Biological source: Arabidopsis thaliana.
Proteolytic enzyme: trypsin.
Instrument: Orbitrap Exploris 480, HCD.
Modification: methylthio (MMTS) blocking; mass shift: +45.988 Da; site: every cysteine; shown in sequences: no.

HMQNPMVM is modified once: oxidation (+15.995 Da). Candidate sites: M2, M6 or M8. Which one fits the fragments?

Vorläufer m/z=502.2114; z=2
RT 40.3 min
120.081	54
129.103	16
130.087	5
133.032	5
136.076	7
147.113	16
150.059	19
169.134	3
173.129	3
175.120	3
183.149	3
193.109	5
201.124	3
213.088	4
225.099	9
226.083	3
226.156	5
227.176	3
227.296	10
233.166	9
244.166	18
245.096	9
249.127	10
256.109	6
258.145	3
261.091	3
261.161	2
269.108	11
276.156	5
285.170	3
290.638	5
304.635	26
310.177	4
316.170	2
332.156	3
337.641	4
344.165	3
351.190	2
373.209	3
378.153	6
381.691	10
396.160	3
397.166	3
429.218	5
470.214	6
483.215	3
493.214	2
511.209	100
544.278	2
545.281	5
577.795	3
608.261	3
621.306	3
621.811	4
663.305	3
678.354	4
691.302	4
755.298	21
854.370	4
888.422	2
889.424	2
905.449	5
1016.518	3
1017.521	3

HMQNPM(+15.99)VM, with M6 as the site. Supporting ion data: y(1)+ at 150.059, y(2)+ at 249.127 and b(6)+ at 755.298. Fit: M6, not M8. The observation of b(2)+ at 269.108, b(5)++ at 304.635 and b(4)+ at 511.209 is consistent with M6 and inconsistent with M2.

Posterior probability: 0.99
Annotated peaks:
150.059	y(1)+
249.127	y(2)+
396.160	y(3)+
493.214	y(4)+
269.108	b(2)+
397.166	b(3)+
511.209	b(4)+
256.109	b(4)++
608.261	b(5)+
304.635	b(5)++
755.298	b(6)+
378.153	b(6)++
854.370	b(7)+
429.218	y(4)-CH4SO+
691.302	b(6)-CH4SO+
483.215	a(4)+
470.214	parent-CH4SO++
245.096	int(PM(+15.99))
344.165	int(PM(+15.99)V)